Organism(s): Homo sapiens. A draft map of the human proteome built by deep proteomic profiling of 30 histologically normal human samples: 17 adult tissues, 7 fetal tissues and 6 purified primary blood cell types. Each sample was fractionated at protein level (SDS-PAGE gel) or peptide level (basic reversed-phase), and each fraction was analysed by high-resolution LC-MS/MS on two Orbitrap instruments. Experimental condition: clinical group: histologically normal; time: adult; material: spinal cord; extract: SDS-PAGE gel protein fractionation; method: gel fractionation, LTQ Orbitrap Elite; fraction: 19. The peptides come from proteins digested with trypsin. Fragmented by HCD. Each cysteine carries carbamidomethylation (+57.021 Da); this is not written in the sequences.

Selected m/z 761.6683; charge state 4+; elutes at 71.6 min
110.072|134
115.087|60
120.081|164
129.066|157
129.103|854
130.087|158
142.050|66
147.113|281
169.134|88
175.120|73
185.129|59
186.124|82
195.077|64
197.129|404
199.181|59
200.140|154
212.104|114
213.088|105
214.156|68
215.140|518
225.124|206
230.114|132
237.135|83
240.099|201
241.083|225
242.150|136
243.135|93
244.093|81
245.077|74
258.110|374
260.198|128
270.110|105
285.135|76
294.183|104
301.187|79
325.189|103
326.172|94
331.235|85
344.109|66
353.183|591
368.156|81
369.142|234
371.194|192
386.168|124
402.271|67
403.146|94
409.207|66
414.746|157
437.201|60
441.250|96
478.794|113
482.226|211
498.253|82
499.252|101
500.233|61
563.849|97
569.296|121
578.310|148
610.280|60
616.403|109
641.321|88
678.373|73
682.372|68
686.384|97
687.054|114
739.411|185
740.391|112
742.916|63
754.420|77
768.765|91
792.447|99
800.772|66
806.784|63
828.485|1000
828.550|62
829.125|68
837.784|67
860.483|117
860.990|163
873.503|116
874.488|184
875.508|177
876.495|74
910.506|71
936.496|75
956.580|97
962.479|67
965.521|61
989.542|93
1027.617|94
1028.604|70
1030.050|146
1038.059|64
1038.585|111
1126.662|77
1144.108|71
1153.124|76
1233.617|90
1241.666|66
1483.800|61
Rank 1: ELQEQLARQ(deam)QVHVELDVAKPDLTAALK [45%]; alternatively ELQEQLARQQ(deam)VHVELDVAKPDLTAALK [40%]; alternatively ELQEQLARQQVHVELDVAKPDLTAALK selected as M+1 [10%]
Observed mass: 3042.644 Da
Ion assignments, taking the likeliest candidate: y8 (828.485), y1-H2O (129.103), b3-H2O (353.183), a2 (215.140), y1 (147.113), b4-H2O (482.226), b2-H2O (225.124), b3 (371.194), y16++ isotope (860.990), y1-NH3 (130.087), y8++ (414.746), immonium H (110.072), y2 (260.198), int(QEQ) (386.168), int(PDLTAA) (569.296), y16++ (860.483), y9++ (478.794), y6 (616.403), int(LQEQ) (499.252), y9 (956.580), y11++ (563.849), int(PDL) (326.172), y10 (1027.617), b2 (243.135), y3 (331.235), int(QEQ-H2O) (368.156), y4 (402.271), b4 (500.233), b5-H2O (610.280)